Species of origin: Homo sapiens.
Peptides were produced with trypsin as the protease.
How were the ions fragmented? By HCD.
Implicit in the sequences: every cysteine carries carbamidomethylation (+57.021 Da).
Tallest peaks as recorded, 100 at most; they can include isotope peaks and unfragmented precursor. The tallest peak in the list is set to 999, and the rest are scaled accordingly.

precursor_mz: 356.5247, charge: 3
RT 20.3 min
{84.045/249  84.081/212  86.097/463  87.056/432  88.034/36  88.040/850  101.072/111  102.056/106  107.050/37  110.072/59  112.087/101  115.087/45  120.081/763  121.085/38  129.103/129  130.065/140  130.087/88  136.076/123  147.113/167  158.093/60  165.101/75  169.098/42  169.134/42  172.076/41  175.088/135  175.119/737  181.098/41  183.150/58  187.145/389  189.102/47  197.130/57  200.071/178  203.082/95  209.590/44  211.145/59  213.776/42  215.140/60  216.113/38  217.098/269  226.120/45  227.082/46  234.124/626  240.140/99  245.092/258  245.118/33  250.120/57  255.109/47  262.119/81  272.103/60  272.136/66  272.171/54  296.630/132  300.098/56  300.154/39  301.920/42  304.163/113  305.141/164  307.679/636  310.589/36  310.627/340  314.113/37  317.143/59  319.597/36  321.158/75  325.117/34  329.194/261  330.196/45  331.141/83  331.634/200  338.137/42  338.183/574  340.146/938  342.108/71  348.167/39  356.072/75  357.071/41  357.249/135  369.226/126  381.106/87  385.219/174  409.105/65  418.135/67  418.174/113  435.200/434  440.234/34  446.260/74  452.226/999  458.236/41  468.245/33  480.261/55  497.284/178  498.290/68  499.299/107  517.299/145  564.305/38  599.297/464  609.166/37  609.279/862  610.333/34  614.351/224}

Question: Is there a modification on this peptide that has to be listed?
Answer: No, there is none to report.

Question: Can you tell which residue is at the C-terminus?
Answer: Arginine (R).

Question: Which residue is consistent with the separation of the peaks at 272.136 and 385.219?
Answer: The observed gap, 113.083, agrees with the residue mass of leucine or isoleucine (L/I), 113.084.

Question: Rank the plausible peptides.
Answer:
* DRLPQEPGR [95%]

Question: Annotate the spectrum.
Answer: immonium E-H2O 84.045, immonium L/I 86.097, a1+ 88.040, immonium Q 101.072, immonium E 102.056, immonium R-NH3 112.087, y1-NH3+ 158.093, y3++ 165.101, y1+ 175.119, b2-NH3+ 255.109, b2+ 272.136, y3+ 329.194, y3+ isotope 330.196, b3+ 385.219, y4+ 458.236, b5+ 610.333

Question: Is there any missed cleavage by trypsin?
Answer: Yes, 1; the enzyme did not cut after R2.

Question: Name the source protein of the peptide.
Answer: Golgi membrane protein 1 (GOLM1, Q8NBJ4), residues 268 to 276.